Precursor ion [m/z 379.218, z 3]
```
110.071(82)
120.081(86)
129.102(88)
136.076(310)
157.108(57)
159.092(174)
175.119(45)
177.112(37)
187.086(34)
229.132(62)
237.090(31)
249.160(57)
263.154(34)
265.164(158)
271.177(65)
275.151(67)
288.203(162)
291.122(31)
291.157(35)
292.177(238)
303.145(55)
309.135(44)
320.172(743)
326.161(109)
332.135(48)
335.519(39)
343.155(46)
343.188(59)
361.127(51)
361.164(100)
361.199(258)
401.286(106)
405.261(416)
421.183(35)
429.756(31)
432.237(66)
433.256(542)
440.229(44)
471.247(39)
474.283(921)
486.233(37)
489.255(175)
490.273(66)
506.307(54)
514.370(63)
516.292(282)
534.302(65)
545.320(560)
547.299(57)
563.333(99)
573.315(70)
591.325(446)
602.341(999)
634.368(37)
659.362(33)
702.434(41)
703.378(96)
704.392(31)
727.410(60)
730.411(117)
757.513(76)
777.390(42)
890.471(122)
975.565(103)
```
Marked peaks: 288.203 y2; 474.283 y3; 545.320 y4; 602.341 y5; 490.273 y8++; 320.172 b2; 433.256 b3; 534.302 b4; 591.325 b5; 271.177 y2-NH3; 229.132 y3-NH3++; 303.145 b2-NH3; 516.292 b4-H2O; 573.315 b5-H2O; 292.177 a2; 405.261 a3; 506.307 a4; 563.333 a5; 343.188 int. WR; 471.247 int. GAWR; 136.076 imm(Y); 159.092 imm(W)
First choice: RYLTGAWRL
Conf.: 99%
Mods: none | Calculated mass: 1134.6298 Da | Explained intensity: 69% | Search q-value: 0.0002 | Protein's organism: Homo sapiens

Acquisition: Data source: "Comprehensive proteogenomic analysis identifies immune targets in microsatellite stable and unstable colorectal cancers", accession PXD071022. The sample analysed here came from Homo sapiens. Recorded for this sample: material: primary tumor tissue (large intestine); clinical group: colorectal adenocarcinoma; extract: HLA class I peptides (W6/32 immunoprecipitation). Sample preparation did not include digestion with a protease. Instrument | Orbitrap Ascend.